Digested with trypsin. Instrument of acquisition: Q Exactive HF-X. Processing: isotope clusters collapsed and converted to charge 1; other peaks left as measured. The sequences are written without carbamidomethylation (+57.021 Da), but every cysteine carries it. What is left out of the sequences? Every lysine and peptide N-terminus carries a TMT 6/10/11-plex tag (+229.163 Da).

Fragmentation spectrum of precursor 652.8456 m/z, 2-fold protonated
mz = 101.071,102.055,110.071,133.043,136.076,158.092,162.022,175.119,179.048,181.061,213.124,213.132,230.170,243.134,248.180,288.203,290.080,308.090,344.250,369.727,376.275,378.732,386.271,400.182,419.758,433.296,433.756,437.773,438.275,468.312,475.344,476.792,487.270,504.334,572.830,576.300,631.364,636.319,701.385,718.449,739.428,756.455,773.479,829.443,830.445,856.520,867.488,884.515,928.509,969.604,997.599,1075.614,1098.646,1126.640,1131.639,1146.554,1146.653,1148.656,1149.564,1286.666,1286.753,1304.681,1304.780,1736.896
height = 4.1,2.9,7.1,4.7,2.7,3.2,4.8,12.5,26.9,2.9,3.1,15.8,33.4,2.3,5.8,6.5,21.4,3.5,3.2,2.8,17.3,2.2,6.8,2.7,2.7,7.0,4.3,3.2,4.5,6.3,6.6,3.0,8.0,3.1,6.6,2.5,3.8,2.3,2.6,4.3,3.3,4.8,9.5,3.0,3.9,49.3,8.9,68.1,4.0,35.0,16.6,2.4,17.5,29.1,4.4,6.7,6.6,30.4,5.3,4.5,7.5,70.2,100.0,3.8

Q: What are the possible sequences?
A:
#1 RVPSSQIEC (confidence 98%)

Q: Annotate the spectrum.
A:
- 179.048: y1
- 308.090: y2
- 386.271: b1
- 756.455: b5
- 378.732: b5++
- 884.515: b6
- 997.599: b7
- 1126.640: b8
- 290.080: y2-H2O
- 468.312: b2-NH3
- 739.428: b5-NH3
- 369.727: b5-H2O++
- 867.488: b6-NH3
- 433.756: b6-H2O++
- 856.520: a6
- 969.604: a7
- 1098.646: a8
- 1304.681: p
- 400.182: internal PSSQ
- 101.071: imm. Q
- 102.055: imm. E
- 133.043: imm. C(cam)
- 230.170: intact tag

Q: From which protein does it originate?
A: Kelch-like protein 11 (KLHL11, Q9NVR0), residues 700 to 708.

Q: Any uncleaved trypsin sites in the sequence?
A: 1, C-terminal to R1.

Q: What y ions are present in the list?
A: y1 and y2.